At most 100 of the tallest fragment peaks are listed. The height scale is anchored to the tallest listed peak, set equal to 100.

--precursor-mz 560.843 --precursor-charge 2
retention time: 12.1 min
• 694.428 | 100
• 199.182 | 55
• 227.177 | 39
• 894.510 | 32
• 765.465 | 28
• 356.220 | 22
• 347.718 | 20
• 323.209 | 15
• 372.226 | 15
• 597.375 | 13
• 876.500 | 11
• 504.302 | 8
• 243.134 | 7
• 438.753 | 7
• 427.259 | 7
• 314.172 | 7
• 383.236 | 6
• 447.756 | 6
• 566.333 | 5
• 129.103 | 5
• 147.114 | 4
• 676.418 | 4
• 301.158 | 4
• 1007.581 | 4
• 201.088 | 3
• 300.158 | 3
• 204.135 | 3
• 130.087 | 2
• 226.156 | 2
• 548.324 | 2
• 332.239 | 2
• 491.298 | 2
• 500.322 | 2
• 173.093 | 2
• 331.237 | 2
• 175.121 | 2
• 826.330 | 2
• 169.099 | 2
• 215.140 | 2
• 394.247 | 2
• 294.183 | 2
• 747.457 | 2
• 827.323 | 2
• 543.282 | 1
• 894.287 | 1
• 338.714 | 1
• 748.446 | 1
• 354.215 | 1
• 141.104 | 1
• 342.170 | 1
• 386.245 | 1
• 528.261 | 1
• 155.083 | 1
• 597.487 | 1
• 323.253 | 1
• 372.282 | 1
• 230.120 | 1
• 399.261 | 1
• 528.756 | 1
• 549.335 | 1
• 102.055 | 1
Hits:
1. LLEAPPKPAGK (prob. 0.99)
Modified residues: none
Elemental formula: C52H89N13O14
Calculated monoisotopic mass: 1119.6652 Da
Explained intensity: 90%
Bond coverage: 9 of 10
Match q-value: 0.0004
From protein: Leucine--tRNA ligase (leuS, A0A1M6FH36)
Cleavage: one end was not made by the enzyme
Order not shown by the fragments: P8-A9
Annotated peaks: 102.055: Imm-E, 129.103: y1-18, 130.087: y1-17, 141.104: internal AP-28, 147.114: y1, 169.099: internal AP, 173.093: internal EA-28, 199.182: a2, 201.088: internal EA, 204.135: y2, 215.140: internal LE-28, 226.156: internal PK, 227.177: b2, 243.134: internal LE, 314.172: internal LEA, 323.209: internal PPK, 347.718: y7^2, 354.215: y4-18, 356.220: b3, 372.226: y4, 383.236: y8^2, 394.247: internal APPK, 399.261: a4, 427.259: b4, 438.753: y9-18^2, 447.756: y9^2, 491.298: internal PPKPA, 500.322: y5, 504.302: y10^2, 548.324: internal PPKPAG, 597.375: y6, 694.428: y7, 748.446: y8-17, 765.465: y8, 876.500: y9-18, 894.510: y9

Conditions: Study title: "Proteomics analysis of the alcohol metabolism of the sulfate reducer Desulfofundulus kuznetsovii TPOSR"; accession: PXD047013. The sample material stems from Desulfofundulus sp. TPOSR. Sample conditions: strain: TPOSR (DSM 110707); genome: GCF_011393055.1; material: cells; treatment: methanol (20 mM) as electron donor; time: mid-exponential phase. Proteolysis was carried out with trypsin. Instrument: Orbitrap Exploris 480, HCD.